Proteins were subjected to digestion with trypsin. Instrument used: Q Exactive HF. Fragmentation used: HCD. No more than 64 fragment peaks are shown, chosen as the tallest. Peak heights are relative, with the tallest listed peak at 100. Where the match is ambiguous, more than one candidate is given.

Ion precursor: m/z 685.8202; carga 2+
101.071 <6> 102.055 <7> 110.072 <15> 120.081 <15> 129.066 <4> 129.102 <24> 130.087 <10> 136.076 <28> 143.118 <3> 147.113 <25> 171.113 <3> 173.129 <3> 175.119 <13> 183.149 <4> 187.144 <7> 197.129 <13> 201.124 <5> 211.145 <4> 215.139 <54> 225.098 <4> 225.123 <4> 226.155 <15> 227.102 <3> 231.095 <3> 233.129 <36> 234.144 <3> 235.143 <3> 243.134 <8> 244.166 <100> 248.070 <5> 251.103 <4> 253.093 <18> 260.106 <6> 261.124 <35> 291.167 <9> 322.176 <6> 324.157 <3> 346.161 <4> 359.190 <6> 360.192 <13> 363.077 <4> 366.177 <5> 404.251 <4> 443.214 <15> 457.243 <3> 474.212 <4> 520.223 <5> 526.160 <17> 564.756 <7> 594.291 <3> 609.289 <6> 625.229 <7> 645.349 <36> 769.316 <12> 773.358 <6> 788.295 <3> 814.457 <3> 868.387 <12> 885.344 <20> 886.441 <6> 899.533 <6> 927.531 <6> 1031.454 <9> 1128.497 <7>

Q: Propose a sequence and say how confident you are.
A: ELPYVC(cam)SYDPK
Posterior probability: 99%

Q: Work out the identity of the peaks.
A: 147.113 y1, 244.166 y2, 359.190 y3, 609.289 y5, 769.316 y6, 868.387 y7, 1031.454 y8, 1128.497 y9, 564.756 y9²⁺, 243.134 b2, 129.102 y1-H2O, 130.087 y1-NH3, 226.155 y2-H2O, 225.123 b2-H2O, 322.176 b3-H2O, 102.055 a1, 215.139 a2, 183.149 int(LP-CO), 211.145 int(LP), 233.129 int(PY-CO), 248.070 int(C(cam)S), 251.103 int(SY), 260.106 int(VC(cam)), 261.124 int(PY), 360.192 int(PYV), 520.223 int(PYVC(cam)), 526.160 int(C(cam)SYD), 136.076 Imm-Y

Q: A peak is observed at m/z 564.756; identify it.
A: Peak at m/z 564.756, assigned y9²⁺: the last 9 residues (PYVCSYDPK), charge 2+.

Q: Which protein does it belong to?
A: C-type lectin domain-containing protein (clec-85, Q95XX2, Caenorhabditis elegans), residues 133 to 143.

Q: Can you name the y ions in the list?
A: y1, y2, y3, y5, y6, y7, y8 and y9.